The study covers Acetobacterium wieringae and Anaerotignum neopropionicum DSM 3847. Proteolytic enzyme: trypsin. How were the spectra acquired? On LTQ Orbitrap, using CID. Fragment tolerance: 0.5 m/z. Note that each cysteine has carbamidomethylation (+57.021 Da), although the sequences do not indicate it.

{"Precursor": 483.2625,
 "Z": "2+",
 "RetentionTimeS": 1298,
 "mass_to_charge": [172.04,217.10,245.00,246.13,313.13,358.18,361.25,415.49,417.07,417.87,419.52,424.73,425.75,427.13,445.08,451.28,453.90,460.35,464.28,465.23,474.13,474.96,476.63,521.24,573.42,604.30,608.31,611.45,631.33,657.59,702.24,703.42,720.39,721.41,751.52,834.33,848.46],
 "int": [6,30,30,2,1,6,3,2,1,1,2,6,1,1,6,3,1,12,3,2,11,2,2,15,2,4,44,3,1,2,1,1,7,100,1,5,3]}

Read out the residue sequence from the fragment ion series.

The precursor is at m/z 483.2625, its charge is 2+, and its neutral mass is 964.510 Da.

Stepping through the y ions from the C-terminus, beginning from water plus a proton (19.018):
y? 464.28: +445.26 = a gap that this step does not resolve
y? 521.24: +56.96 = G
y? 608.31: +87.07 = S
y? 721.41: +113.10 = L/I
y? 834.33: +112.92 = L/I
The whole peptide (MH+) lies 131.19 above the last y ion, matching M

b series, N-terminal end first, starting from the mass of a proton (1.007):
b2 245.00: +243.99 = perhaps D + E, or F + P, or L/I + M, or M(+15.99) + P (order unknown)
b3 358.18: +113.18 = L/I
b? 720.39: +362.21 = a gap that this step does not resolve
b? 848.46: +128.07 = K/Q
How far from the last b ion to MH+ minus water? 99.05 = V

Between the cleavages of b 720.39 and y 464.28, by the precursor mass: 218.14 = perhaps A + F, or A + M(+15.99), or M + S (order unknown)

Sequence with mass gaps: MLLSG<gap 218.14>(K/Q)V. Leu and Ile weigh the same, so both are written L.

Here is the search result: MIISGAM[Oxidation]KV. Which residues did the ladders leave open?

Gap 218.14 -> AM[Oxidation] (218.073)
Whole peptide: calculated 964.509 Da, measured 964.510.

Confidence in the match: very strong, 99%
Fragment annotation:
464.28	y4
521.24	y5
608.31	y6
721.41	y7
361.25	y7++
834.33	y8
245.00	b2
358.18	b3
720.39	b7
848.46	b8
424.73	b8++
217.10	a2
474.13	prec-H2O++